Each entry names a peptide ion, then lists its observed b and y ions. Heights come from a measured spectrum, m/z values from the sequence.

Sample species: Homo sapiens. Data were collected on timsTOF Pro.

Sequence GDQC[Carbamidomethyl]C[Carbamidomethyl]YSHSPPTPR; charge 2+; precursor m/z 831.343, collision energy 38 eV
  272.17,43 (y2)
  470.27,63 (y4)
  567.32,100 (y5)
  621.18,54 (b5)
  654.36,15 (y6)
  878.45,32 (y8)
  1008.33,16 (b8)
  1095.36,68 (b9)

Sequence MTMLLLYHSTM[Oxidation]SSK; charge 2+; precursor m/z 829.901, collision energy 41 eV
  233.10,52 (b2)
  321.18,40 (y3)
  364.14,67 (b3)
  477.22,100 (b4)
  590.30,42 (b5)
  656.29,74 (y6)
  703.39,34 (b6)
  793.35,74 (y7)
  866.45,56 (b7)
  956.41,67 (y8)
  1069.50,53 (y9)
  1182.58,12 (y10)

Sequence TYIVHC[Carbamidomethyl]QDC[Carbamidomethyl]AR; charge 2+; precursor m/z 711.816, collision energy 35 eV
  246.16,25 (y2)
  265.12,100 (b2)
  378.20,28 (b3)
  406.19,49 (y3)
  477.27,27 (b4)
  521.21,21 (y4)
  614.33,36 (b5)
  649.27,31 (y5)
  774.36,30 (b6)
  809.30,96 (y6)
  902.42,30 (b7)
  946.36,63 (y7)
  1017.45,17 (b8)
  1045.43,40 (y8)
  1158.51,12 (y9)
  1177.48,6 (b9)

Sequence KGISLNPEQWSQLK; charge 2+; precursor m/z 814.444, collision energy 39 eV
  260.20,45 (y2)
  299.21,100 (b3)
  386.24,26 (b4)
  388.26,36 (y3)
  475.29,47 (y4)
  499.32,48 (b5)
  613.37,54 (b6)
  661.37,31 (y5)
  710.42,19 (b7)
  789.43,35 (y6)
  839.46,30 (b8)
  918.47,20 (y7)
  967.52,19 (b9)
  1015.52,41 (y8)
  1129.56,26 (y9)
  1153.60,21 (b10)
  1240.63,5 (b11)
  1242.65,6 (y10)
  1329.68,19 (y11)
  1442.76,5 (y12)
  1499.79,12 (y13)